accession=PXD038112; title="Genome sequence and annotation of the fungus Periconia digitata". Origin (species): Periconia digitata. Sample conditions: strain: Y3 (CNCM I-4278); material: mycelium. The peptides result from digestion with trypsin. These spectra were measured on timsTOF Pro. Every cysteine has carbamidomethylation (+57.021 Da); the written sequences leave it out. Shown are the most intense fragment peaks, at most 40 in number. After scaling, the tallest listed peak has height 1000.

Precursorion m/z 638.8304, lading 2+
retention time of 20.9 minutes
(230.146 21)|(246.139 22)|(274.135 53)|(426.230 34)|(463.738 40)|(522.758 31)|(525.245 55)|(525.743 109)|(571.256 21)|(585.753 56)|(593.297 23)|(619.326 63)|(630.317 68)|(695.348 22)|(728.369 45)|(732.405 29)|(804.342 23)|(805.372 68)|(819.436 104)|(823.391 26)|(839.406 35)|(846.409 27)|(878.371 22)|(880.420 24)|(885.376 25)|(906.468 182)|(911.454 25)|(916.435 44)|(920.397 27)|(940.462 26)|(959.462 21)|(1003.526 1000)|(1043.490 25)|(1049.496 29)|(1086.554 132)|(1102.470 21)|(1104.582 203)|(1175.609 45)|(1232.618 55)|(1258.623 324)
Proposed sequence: TATPSSLIEETK
P(correct): 99%
Monoisotopic mass: 1275.6558 Da
Precursor mass error: -7.5 ppm
Intensity explained: 60%
Backbone bonds with an ion: 7 of 11
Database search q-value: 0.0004
From protein: Peptidase M3A/M3B catalytic domain-containing protein (PDIGIT_LOCUS10210, A0A9W4XX57)
Location: 21-32
Organism: Periconia digitata
Residues the ladder does not order: I8-K12
Fragment matches:
(230.146 21) [y2-H2O]|(246.139 22) [a3]|(274.135 53) [b3]|(426.230 34) [?]|(463.738 40) [?]|(522.758 31) [?]|(525.245 55) [?]|(525.743 109) [?]|(571.256 21) [?]|(585.753 56) [?]|(593.297 23) [?]|(619.326 63) [y5]|(630.317 68) [parent-NH3²⁺]|(695.348 22) [?]|(728.369 45) [?]|(732.405 29) [y6]|(804.342 23) [?]|(805.372 68) [?]|(819.436 104) [y7]|(823.391 26) [?]|(839.406 35) [?]|(846.409 27) [?]|(878.371 22) [?]|(880.420 24) [?]|(885.376 25) [?]|(906.468 182) [y8]|(911.454 25) [?]|(916.435 44) [?]|(920.397 27) [?]|(940.462 26) [?]|(959.462 21) [?]|(1003.526 1000) [y9]|(1043.490 25) [?]|(1049.496 29) [?]|(1086.554 132) [y10-H2O]|(1102.470 21) [?]|(1104.582 203) [y10]|(1175.609 45) [y11]|(1232.618 55) [?]|(1258.623 324) [?]